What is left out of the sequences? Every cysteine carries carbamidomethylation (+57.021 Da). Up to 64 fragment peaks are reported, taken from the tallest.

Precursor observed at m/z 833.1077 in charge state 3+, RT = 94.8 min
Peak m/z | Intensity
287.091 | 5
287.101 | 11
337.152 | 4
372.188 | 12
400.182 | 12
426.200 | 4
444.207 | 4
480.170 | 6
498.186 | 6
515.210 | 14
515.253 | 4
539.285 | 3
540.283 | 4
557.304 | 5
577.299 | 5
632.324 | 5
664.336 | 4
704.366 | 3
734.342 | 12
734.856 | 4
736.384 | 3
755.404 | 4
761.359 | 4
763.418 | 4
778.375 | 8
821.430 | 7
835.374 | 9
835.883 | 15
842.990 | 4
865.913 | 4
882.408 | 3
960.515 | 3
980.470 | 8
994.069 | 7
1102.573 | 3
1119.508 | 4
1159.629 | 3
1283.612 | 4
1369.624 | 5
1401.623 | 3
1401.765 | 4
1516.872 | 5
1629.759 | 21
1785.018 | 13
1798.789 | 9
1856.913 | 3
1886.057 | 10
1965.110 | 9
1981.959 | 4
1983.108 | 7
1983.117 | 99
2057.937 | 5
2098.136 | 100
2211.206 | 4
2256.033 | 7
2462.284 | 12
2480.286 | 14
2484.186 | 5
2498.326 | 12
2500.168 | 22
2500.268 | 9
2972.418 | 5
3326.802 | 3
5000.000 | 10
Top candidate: GDNIDPTTLNILASLVDLNKDQK
Probability: 0.90
Competing matches: none in contention
Modified residues: none
Molecular formula: C107H181N29O39
Theoretical neutral mass: 2496.3071 Da
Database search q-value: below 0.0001
Observed mass: 2496.301 Da
Residues whose order the peaks leave open: G1-N3, T8-A13, S14-K23
Fragment assignments: 2098.136: y19, 515.210: b5, 1785.018: y16, 400.182: b4, 372.188: y3-18, 287.101: b3, 1886.057: y17, 1965.110: y18-18, 1983.108: y18, 498.186: b5-17, 2211.206: y20, 1159.629: y10

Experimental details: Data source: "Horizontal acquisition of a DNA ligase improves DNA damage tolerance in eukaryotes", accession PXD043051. Sample: Adineta vaga. The sample: material: whole animal soluble protein extract. Cleavage enzyme: trypsin. Recorded on timsTOF Pro.